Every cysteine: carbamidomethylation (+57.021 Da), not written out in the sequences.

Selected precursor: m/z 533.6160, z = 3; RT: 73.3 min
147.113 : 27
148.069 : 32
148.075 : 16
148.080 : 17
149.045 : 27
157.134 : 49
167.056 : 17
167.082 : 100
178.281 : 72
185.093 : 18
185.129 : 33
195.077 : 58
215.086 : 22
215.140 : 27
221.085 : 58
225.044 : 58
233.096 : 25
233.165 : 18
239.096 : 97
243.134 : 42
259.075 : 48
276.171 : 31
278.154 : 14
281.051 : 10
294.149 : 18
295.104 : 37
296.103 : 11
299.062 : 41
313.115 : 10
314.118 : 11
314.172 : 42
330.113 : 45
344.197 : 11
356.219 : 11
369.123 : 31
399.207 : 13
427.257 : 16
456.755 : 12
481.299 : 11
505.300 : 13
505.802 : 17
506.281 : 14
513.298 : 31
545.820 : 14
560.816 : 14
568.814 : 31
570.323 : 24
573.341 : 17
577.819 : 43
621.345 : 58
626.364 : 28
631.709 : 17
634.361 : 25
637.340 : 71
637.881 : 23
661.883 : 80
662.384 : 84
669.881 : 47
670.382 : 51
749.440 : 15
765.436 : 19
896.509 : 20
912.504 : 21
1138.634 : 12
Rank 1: EM[Oxidation]ALELFKPFVMK
ID confidence: more likely than not, 70%
Alternative assignments: EMALELFKPFVM[Oxidation]K [less likely, 30%]
Same sequence; the site is what is uncertain.
Observed mass: 1597.826 Da
Matched peaks for the first candidate: {"147.11": "y1+", "259.08": "b2-H2O+", "278.15": "y2+", "330.11": "b3-H2O+", "505.30": "y8++", "506.28": "y4-H2O+", "560.82": "y9-H2O++", "621.35": "y5+", "626.36": "y10++", "661.88": "y11++", "662.38": "y11++ M+1", "749.44": "y6+", "896.51": "y7+", "1138.63": "y9+"}

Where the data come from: Sulfo-SDA photo-crosslinking, SDS-PAGE band excision, in-gel digestion, StageTip desalting; 10% injected directly, 90% SEC-fractionated (Superdex Peptide); C18 nanoLC, Orbitrap Fusion Lumos DDA, HCD, charge 3-7+. Experimental condition: organism: Bacillus subtilis; material: purified RNA polymerase complex; genotype: RNAP from helD and rpoE (delta) deletion strain; treatment: delta and HelD added; extract: SEC-enriched crosslinked peptides; fraction: SEC fraction 8. The proteins were cleaved with trypsin. Spectrometer: Orbitrap Fusion Lumos.